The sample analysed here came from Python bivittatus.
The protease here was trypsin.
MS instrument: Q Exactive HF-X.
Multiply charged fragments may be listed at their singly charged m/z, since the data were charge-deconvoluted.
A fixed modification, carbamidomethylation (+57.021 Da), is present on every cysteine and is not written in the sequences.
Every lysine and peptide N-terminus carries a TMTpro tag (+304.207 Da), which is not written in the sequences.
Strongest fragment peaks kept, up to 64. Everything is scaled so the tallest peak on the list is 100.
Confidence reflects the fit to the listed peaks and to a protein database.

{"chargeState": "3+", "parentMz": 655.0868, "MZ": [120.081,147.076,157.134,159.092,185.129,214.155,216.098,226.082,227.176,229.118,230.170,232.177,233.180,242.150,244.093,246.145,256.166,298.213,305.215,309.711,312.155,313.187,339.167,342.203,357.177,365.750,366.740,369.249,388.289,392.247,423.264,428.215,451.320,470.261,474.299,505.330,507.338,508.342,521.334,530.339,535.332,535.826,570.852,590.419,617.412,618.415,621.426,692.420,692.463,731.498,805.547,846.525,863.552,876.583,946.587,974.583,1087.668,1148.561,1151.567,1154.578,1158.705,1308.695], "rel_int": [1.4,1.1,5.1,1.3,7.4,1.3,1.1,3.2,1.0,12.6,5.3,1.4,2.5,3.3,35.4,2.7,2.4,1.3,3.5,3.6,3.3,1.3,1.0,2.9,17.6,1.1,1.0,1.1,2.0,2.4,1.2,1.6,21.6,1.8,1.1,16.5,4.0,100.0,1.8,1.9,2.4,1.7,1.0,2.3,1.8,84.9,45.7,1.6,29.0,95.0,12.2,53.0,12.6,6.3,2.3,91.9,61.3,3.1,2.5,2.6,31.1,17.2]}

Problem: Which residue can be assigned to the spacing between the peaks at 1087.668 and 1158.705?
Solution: The match is alanine (A): gap 71.037, residue mass 71.037.

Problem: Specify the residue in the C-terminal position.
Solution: The residue is lysine (K).

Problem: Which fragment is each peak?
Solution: y_1 (451.320); y_2 (508.342); y_3 (621.426); y_4 (692.463); y_5 (805.547); y_6 (876.583); b_1 (392.247); b_2 (505.330); b_3 (618.415); b_4 (731.498); b_5 (846.525); b_6 (974.583); b_7 (1087.668); b_8 (1158.705); a_3 (590.419); a_6 (946.587); LA-28 internal (157.134); LA internal (185.129); QL-28 internal (214.155); DQ-28 internal (216.098); LL internal (227.176); ID internal (229.118); QL internal (242.150); DQ internal (244.093); ALA internal (256.166); LAL internal (298.213); QLA internal (313.187); LID internal (342.203); IDQ internal (357.177); LALA internal (369.249); DQLA internal (428.215); LIDQ internal (470.261); cleaved tag (305.215)

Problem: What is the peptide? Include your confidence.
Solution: SLLIDQLALAIGK
Confidence: 99%

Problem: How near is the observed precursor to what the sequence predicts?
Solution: Compared with the calculated m/z (655.0864), the error amounts to +0.6 ppm.

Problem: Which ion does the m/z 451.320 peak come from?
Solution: m/z 451.320 is due to y_1, that is, the last residue (K), charge 1+.

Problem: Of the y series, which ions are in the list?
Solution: y1, y2, y3, y4, y5 and y6.

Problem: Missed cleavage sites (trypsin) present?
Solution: No missed cleavages.